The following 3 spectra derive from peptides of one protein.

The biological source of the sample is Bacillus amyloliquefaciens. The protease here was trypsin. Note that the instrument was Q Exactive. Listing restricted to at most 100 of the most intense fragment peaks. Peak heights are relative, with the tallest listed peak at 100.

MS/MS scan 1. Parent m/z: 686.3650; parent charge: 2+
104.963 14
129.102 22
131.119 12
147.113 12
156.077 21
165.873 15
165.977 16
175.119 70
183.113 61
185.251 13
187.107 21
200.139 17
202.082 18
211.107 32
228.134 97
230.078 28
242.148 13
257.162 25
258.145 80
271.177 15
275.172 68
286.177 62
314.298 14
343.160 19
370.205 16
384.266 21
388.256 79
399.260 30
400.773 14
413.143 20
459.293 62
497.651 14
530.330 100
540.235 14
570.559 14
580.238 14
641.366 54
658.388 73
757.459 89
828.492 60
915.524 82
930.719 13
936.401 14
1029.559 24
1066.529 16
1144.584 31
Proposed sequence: LNDNSAVQAAIQK
Probability correct: 99%
Fragment matches: 147.113 is y1+; 275.172 is y2+; 388.256 is y3+; 459.293 is y4+; 530.330 is y5+; 658.388 is y6+; 757.459 is y7+; 828.492 is y8+; 915.524 is y9+; 1029.559 is y10+; 1144.584 is y11+; 228.134 is b2+; 343.160 is b3+; 129.102 is y1-H2O+; 257.162 is y2-H2O+; 258.145 is y2-NH3+; 641.366 is y6-NH3+; 211.107 is b2-NH3+; 200.139 is a2+; 202.082 is int NS; 230.078 is int ND; 242.148 is int IQ; 370.205 is int AVQA

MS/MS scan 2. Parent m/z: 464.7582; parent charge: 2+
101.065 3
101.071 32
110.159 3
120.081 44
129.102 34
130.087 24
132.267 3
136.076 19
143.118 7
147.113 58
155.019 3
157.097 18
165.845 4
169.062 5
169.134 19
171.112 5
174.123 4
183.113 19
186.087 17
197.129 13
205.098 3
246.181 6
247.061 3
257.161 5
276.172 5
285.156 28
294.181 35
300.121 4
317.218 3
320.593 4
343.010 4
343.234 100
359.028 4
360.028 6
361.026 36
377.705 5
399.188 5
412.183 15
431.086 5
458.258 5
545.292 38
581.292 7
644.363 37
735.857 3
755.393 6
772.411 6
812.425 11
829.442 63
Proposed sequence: VGQVSDPVK
Probability correct: 99%
Fragment matches: 147.113 is y1+; 246.181 is y2+; 343.234 is y3+; 458.258 is y4+; 545.292 is y5+; 644.363 is y6+; 772.411 is y7+; 829.442 is y8+; 157.097 is b2+; 285.156 is b3+; 130.087 is y1-NH3+; 755.393 is y7-NH3+; 377.705 is y7-H2O++; 129.102 is a2+; 257.161 is a3+; 169.134 is int PV-CO; 186.087 is int GQ; 197.129 is int PV; 300.121 is int SDP; 399.188 is int VSDP; 101.071 is imm. Q

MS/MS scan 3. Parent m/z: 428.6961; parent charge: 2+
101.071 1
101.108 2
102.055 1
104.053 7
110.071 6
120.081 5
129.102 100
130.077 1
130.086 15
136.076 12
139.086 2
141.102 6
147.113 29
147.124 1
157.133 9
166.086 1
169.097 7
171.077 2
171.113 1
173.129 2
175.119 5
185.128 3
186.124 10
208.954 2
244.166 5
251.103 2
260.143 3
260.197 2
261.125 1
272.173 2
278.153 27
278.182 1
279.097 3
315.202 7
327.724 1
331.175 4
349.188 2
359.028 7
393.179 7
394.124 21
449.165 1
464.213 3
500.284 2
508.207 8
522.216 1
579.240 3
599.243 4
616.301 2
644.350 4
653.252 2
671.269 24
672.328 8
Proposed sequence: GKYDDMK
Probability correct: 99%
Fragment matches: 147.113 is y1+; 278.153 is y2+; 393.179 is y3+; 508.207 is y4+; 671.269 is y5+; 186.124 is b2+; 349.188 is b3+; 464.213 is b4+; 579.240 is b5+; 129.102 is y1-H2O+; 130.086 is y1-NH3+; 260.143 is y2-H2O+; 261.125 is y2-NH3+; 169.097 is b2-NH3+; 331.175 is b3-H2O+; 251.103 is int YD-CO; 279.097 is int YD; 394.124 is int YDD; 522.216 is int KYDD; 101.108 is imm. K; 104.053 is imm. M; 136.076 is imm. Y

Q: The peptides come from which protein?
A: Foldase protein PrsA (prsA, A0AAP7NCD6).

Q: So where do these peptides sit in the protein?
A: VGQVSDPVK (203-211), GKYDDMK (226-232), LNDNSAVQAAIQK (244-256).

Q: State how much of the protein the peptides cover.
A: They account for 29 of the protein's 285 residues (10%).